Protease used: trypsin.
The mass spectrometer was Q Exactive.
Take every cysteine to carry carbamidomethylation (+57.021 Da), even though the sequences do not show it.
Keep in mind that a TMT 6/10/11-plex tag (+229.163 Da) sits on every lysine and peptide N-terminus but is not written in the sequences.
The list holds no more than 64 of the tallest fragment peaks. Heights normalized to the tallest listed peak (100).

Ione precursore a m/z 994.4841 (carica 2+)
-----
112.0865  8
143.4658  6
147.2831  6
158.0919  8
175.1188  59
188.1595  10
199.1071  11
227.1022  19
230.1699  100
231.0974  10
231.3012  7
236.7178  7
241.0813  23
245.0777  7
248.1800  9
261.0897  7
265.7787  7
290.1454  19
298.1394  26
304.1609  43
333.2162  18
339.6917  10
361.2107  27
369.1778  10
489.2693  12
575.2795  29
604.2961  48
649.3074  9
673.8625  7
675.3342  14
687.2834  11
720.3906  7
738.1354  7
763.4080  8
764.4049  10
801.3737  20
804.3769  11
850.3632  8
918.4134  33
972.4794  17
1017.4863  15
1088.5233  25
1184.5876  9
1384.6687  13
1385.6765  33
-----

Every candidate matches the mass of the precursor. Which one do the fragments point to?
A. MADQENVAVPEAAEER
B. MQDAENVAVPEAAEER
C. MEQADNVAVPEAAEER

Option B. How many b and y ions does each candidate match? 11 for A, 14 for B and 10 for C.

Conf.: high, 99%
What each peak is:
mz,ion
112.0865,immonium R-NH3
158.0919,y1-NH3
175.1188,y1
199.1071,internal PE-CO
227.1022,internal PE
230.1699,tag ion
298.1394,internal PEA
304.1609,y2
333.2162,a1
361.2107,b1
369.1778,internal PEAA
489.2693,b2
575.2795,y5
604.2961,b3
675.3342,b4
801.3737,y7
804.3769,b5
918.4134,b6
1017.4863,b7
1088.5233,b8
1184.5876,y11
1384.6687,y13